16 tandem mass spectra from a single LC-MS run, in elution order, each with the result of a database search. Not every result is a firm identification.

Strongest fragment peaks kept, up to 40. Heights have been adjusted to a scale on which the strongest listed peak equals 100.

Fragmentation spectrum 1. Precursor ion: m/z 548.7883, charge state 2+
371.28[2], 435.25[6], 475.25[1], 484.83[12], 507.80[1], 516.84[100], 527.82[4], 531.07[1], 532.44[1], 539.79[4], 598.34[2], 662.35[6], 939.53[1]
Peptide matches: {"(+229.16)-IM(+15.99)GDLM(+15.99)R": "low"}
Identified fragments: y3 = 435.25 | precursor-H2O++ = 539.79 | b4 = 662.35

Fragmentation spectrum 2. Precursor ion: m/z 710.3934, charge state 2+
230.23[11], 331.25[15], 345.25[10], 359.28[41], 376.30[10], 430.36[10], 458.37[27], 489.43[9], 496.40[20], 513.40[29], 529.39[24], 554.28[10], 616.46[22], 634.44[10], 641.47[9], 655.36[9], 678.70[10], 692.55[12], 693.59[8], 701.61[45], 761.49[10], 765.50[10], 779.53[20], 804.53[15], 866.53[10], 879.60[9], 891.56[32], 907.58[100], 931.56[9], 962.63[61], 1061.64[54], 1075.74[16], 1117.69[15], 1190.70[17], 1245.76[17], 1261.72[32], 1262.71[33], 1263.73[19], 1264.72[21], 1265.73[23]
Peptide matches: {"(+229.16)-EVASYQPLQR": "high"}
Bonds covered: 8 of 9
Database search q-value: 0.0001
Identified fragments: a1 = 331.25 | b1 = 359.28 | a2 = 430.36 | b2 = 458.37 | y4-NH3 = 496.40 | y4 = 513.40 | b3 = 529.39 | b4 = 616.46 | y5 = 641.47 | precursor-H2O++ = 701.61 | b5-H2O = 761.49 | b5 = 779.53 | y6 = 804.53 | a6 = 879.60 | y7 = 891.56 | b6 = 907.58 | y8 = 962.63 | y9 = 1061.64 | b8 = 1117.69 | b9 = 1245.76

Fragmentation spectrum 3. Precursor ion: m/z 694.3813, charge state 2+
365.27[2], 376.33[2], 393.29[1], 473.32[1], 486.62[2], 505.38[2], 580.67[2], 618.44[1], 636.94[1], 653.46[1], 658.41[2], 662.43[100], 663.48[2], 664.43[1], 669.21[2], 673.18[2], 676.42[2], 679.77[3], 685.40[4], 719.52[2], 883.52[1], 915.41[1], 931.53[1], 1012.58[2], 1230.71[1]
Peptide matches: {"(+229.16)-YM(+15.99)ETIEK(+229.16)": "fairly high"}
Bonds covered: 3 of 6
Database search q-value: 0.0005
Identified fragments: y1 = 376.33 | y2 = 505.38 | y3 = 618.44 | precursor-H2O++ = 685.40 | b5 = 883.52 | b6 = 1012.58

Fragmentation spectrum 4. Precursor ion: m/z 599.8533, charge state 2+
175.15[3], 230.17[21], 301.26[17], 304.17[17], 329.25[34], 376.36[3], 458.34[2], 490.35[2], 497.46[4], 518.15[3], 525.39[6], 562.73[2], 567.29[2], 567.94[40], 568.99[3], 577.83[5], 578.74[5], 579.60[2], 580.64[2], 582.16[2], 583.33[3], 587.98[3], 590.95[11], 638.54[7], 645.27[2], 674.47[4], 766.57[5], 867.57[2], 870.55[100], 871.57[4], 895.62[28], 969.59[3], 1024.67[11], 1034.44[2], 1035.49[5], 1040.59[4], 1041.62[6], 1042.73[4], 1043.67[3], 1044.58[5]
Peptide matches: {"(+229.16)-VPVIQEER": "high"}
Bonds covered: 6 of 7
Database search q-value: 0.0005
Identified fragments: y1 = 175.15 | a1 = 301.26 | y2 = 304.17 | b1 = 329.25 | a3 = 497.46 | b3 = 525.39 | precursor-H2O++ = 590.95 | b4 = 638.54 | y5 = 674.47 | b5 = 766.57 | a6 = 867.57 | y7 = 870.55 | y7 isotope = 871.57 | b6 = 895.62 | b7 = 1024.67

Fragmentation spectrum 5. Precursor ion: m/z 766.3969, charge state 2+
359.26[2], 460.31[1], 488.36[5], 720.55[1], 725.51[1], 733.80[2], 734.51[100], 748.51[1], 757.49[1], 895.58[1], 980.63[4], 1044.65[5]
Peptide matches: {"(+229.16)-EEPYFGM(+15.99)GK(+229.16)": "fairly high"}
Bonds covered: 3 of 8
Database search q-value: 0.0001
Identified fragments: a2 = 460.31 | b2 = 488.36 | b4 = 748.51 | b5 = 895.58 | y7 = 1044.65

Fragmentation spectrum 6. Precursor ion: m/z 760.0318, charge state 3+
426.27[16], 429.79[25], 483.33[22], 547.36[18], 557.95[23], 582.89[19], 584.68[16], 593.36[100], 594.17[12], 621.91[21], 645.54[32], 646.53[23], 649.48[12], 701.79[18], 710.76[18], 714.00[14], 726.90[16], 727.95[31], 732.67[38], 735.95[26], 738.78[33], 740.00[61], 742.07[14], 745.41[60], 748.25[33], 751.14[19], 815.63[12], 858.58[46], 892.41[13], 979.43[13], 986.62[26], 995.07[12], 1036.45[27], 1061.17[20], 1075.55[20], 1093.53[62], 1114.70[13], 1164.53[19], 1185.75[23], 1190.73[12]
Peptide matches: {"(+229.16)-TPMSVLQQAGGSM(+15.99)M(+15.99)DGPGPR": "high"}
Bonds covered: 10 of 19
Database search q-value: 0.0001
Identified fragments: y4 = 426.27 | y5 = 483.33 | y11++ = 547.36 | y12++ = 582.89 | b9++ = 593.36 | b10++ = 621.91 | y14++ = 710.76 | y7 = 745.41 | b6 = 858.58 | y8 = 892.41 | y9 = 979.43 | b7 = 986.62 | b18-H2O++ = 995.07 | y10 = 1036.45 | y11 = 1093.53 | b8 = 1114.70 | y12 = 1164.53 | b9 = 1185.75

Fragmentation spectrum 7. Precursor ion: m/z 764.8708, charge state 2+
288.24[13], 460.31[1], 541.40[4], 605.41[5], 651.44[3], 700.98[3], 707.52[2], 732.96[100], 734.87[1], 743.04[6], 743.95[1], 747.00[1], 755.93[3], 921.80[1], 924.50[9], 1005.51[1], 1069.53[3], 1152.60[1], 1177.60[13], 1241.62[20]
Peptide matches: {"(+229.16)-M(+15.99)IDMGFEGDIR": "fairly high"}
Bonds covered: 4 of 10
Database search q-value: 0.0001
Identified fragments: y2 = 288.24 | y4 = 460.31 | b3 = 605.41 | precursor-H2O++ = 755.93 | y8 = 924.50 | b7 = 1069.53 | y10 = 1152.60 | b9 = 1241.62

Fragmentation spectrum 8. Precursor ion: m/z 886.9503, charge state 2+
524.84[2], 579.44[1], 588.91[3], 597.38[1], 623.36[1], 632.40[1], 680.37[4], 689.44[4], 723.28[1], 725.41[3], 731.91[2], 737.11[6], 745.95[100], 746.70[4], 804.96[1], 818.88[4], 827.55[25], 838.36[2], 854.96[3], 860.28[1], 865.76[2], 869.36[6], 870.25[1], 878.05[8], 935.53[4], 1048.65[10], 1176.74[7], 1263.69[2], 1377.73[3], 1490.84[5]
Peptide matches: {"(+229.16)-LM(+15.99)TTNEIQSNIYT": "high"}
Bonds covered: 7 of 12
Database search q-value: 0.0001
Identified fragments: y5 = 597.38 | y6 = 725.41 | b12++ = 827.55 | precursor-H2O++ = 878.05 | b6 = 935.53 | b7 = 1048.65 | b8 = 1176.74 | b9 = 1263.69 | b10 = 1377.73 | b11 = 1490.84

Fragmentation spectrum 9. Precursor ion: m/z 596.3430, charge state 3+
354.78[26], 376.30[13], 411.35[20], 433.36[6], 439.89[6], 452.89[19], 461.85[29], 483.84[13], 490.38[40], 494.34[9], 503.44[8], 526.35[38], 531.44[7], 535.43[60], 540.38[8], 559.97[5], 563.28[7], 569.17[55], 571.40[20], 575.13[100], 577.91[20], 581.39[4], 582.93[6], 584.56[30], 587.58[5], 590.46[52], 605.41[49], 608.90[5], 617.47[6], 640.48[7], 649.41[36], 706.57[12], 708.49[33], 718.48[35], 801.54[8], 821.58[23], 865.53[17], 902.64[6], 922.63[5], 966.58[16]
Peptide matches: {"(+229.16)-ILDHLTM(+15.99)IDNK(+229.16)": "high"}
Bonds covered: 8 of 10
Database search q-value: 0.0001
Identified fragments: b4++ = 354.78 | y1 = 376.30 | b5++ = 411.35 | y5++ = 433.36 | b6-H2O++ = 452.89 | b6++ = 461.85 | y6++ = 483.84 | y2 = 490.38 | b7-H2O++ = 526.35 | y7-H2O++ = 531.44 | b7++ = 535.43 | y7++ = 540.38 | b3 = 571.40 | b8-H2O++ = 582.93 | precursor-H2O+++ = 590.46 | y3 = 605.41 | y8++ = 608.90 | b9-H2O++ = 640.48 | b9++ = 649.41 | b10++ = 706.57 | b4 = 708.49 | y4 = 718.48 | b5 = 821.58 | y5 = 865.53 | b6 = 922.63 | y6 = 966.58

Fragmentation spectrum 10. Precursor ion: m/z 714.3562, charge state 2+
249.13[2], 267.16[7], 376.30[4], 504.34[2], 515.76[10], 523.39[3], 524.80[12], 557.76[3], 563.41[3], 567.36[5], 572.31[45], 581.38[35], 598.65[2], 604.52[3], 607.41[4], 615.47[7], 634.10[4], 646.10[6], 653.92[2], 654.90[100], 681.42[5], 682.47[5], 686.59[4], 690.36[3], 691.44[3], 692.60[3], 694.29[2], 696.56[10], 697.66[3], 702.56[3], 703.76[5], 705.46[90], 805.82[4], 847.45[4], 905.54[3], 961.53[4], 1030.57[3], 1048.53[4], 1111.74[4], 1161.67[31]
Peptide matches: {"(+229.16)-SQC(+57.02)LENSLFT": "high"}
Bonds covered: 4 of 9
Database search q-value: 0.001
Identified fragments: y2-H2O = 249.13 | y2 = 267.16 | y5-H2O = 563.41 | y5 = 581.38 | a4 = 690.36 | precursor-H2O++ = 705.46 | b5 = 847.45 | b6 = 961.53 | b7-H2O = 1030.57 | b7 = 1048.53 | b8 = 1161.67

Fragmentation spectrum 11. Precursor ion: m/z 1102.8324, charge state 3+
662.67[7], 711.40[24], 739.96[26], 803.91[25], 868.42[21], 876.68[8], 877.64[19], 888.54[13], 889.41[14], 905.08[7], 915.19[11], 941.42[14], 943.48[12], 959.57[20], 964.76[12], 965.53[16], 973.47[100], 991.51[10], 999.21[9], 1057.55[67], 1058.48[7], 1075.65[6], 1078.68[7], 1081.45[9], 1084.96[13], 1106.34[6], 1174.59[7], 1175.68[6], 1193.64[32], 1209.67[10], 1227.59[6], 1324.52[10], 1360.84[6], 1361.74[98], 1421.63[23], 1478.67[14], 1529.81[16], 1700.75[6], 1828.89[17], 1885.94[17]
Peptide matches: {"(+229.16)-GAINMGDAFSPAPAGNQGPPPMMGM(+15.99)NM(+15.99)NNR": "medium", "(+229.16)-GAINMGDAFSPAPAGNQGPPPMM(+15.99)GM(+15.99)NMNNR": "very low", "(+229.16)-GAINMGDAFSPAPAGNQGPPPMM(+15.99)GMNM(+15.99)NNR": "very low"}
Positional isomers that this scan does not fully resolve.
Identified fragments (first sequence): y11++ = 662.67 | y12++ = 711.40 | y13++ = 739.96 | y14++ = 803.91 | y7 = 868.42 | b7 = 888.54 | y16++ = 889.41 | b17++ = 915.19 | b18++ = 943.48 | b8 = 959.57 | y18++ = 973.47 | y20++ = 1057.55 | a9 = 1078.68 | y22++ = 1174.59 | b10 = 1193.64 | y10 = 1227.59 | y11 = 1324.52 | b12 or y26++ = 1361.74 | y12 = 1421.63 | y13 = 1478.67 | b14 = 1529.81 | b16 = 1700.75 | b17 = 1828.89 | b18 = 1885.94

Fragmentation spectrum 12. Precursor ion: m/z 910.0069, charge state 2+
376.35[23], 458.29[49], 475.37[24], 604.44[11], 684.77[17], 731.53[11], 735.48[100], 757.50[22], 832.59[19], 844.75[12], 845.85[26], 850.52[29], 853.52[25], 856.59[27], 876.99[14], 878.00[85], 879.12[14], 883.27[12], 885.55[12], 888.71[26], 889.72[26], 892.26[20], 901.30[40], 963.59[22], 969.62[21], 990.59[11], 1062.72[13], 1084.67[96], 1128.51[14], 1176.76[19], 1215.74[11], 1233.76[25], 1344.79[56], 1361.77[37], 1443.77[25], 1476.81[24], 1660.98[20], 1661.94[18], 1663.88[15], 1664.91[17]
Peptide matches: {"(+229.16)-LDQGNVLDMEVK(+229.16)": "high"}
Bonds covered: 11 of 11
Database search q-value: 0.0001
Identified fragments: y1 = 376.35 | b2 = 458.29 | y2 = 475.37 | y3 = 604.44 | y4 = 735.48 | b5 = 757.50 | y5-H2O = 832.59 | y5 = 850.52 | b6 = 856.59 | precursor-H2O++ = 901.30 | y6 = 963.59 | b7 = 969.62 | y7 = 1062.72 | b8 = 1084.67 | y8 = 1176.76 | b9 or y9-H2O = 1215.74 | y9 = 1233.76 | b10 = 1344.79 | y10 = 1361.77 | b11 = 1443.77 | y11 = 1476.81

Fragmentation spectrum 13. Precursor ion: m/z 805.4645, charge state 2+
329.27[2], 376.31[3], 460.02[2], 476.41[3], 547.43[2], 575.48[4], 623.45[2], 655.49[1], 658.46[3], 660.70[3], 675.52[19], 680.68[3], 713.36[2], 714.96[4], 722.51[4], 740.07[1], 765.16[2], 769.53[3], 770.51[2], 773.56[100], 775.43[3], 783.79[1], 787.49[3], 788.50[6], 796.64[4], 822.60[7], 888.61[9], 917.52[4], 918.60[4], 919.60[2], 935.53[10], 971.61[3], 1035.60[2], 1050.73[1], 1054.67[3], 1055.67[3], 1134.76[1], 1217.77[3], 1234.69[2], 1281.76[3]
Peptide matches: {"(+229.16)-VFVM(+15.99)PNGMLK(+229.16)": "fairly high"}
Bonds covered: 5 of 9
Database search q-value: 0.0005
Identified fragments: b1 = 329.27 | y1 = 376.31 | b2 = 476.41 | a3 = 547.43 | b3 = 575.48 | b4 = 722.51 | y5-H2O = 773.56 | precursor-H2O++ = 796.64 | y6 = 888.61 | y7 = 1035.60 | b9-NH3 = 1217.77 | b9 = 1234.69 | y9 = 1281.76

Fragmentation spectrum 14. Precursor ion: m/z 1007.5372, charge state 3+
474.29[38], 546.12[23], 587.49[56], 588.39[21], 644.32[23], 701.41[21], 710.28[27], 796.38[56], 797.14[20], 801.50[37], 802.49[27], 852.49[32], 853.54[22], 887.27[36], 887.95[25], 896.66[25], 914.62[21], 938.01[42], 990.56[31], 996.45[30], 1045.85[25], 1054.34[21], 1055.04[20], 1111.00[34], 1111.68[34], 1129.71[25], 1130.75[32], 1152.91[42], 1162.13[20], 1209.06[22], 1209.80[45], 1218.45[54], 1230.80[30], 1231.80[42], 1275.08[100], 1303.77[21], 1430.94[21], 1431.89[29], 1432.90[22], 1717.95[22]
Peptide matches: {"(+229.16)-GPGPSVQHTTLNGDSLTSQLTLLGGNAR": "fairly high"}
Bonds covered: 10 of 27
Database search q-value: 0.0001
Identified fragments: y5 = 474.29 | b9++ = 546.12 | y6 = 587.49 | y6 isotope = 588.39 | b12++ = 710.28 | b14++ = 796.38 | y8 = 801.50 | b7 = 852.49 | y9 = 914.62 | b19++ = 1054.34 | b20++ = 1111.00 | y11-H2O = 1111.68 | y11 = 1129.71 | y12 = 1230.80 | y14 = 1430.94

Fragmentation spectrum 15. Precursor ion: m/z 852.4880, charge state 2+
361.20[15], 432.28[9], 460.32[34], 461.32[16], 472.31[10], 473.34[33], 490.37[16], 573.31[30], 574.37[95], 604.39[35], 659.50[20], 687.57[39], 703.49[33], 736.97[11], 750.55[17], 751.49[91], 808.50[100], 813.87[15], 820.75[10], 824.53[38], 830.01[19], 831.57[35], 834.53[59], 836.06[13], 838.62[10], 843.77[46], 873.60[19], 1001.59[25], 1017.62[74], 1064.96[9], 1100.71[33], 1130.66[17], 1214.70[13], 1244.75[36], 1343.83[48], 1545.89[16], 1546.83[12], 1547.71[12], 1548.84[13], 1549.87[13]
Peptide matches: {"(+229.16)-MVNIWQVNGGK(+229.16)": "high"}
Bonds covered: 8 of 10
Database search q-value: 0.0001
Identified fragments: b1 = 361.20 | a2 = 432.28 | b2 = 460.32 | y3-H2O = 472.31 | y3-NH3 = 473.34 | y3 = 490.37 | b3 = 574.37 | y4 = 604.39 | a4 = 659.50 | b4 = 687.57 | y5 = 703.49 | y6 = 831.57 | precursor-H2O++ = 843.77 | b5 = 873.60 | b6 = 1001.59 | y7 = 1017.62 | b7 = 1100.71 | y8 = 1130.66 | b8 = 1214.70 | y9 = 1244.75 | y10 = 1343.83

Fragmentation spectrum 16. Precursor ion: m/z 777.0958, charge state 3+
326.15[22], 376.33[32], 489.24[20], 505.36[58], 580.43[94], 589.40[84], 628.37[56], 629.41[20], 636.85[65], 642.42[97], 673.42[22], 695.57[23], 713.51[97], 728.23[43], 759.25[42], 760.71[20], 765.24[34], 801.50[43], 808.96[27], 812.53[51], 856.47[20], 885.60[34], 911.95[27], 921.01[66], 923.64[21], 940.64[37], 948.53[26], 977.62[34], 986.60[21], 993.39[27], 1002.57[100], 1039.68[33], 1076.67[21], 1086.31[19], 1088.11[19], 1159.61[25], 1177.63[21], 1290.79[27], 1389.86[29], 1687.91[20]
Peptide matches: {"(+229.16)-QWEQFQTLVQVAHEK(+229.16)": "high"}
Bonds covered: 13 of 14
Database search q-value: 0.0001
Identified fragments: y1 = 376.33 | y2 = 505.36 | b7-H2O++ = 580.43 | b7++ = 589.40 | b8-H2O++ = 636.85 | y3 = 642.42 | b3 = 673.42 | b9++ = 695.57 | y4 = 713.51 | b10++ = 759.25 | y11++ = 765.24 | b4 = 801.50 | b11++ = 808.96 | y5 = 812.53 | y6-NH3 = 923.64 | y6 = 940.64 | b5 = 948.53 | b14++ = 977.62 | y14++ = 986.60 | y7 = 1039.68 | b6 = 1076.67 | b7-H2O = 1159.61 | b7 = 1177.63 | b8 = 1290.79 | b9 = 1389.86 | b12 = 1687.91

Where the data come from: This one is from Homo sapiens. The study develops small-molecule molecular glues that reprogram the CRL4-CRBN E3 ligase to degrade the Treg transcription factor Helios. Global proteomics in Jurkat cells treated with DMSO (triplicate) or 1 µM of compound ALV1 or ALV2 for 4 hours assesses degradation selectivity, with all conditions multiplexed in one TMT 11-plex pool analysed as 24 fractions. Conditions of this sample: run type: fraction series; strain: Jurkat; material: cells; health: T-cell acute lymphoblastic leukemia cell line; time: 4 hours; tmt channels: vehicle (DMSO) x3, ALV1 1 µM, ALV2 1 µM; fraction: 14. Digested with trypsin. Spectra were recorded on Orbitrap Fusion Lumos using CID fragmentation. Fragment masses are of low resolution, good to about 0.5 m/z.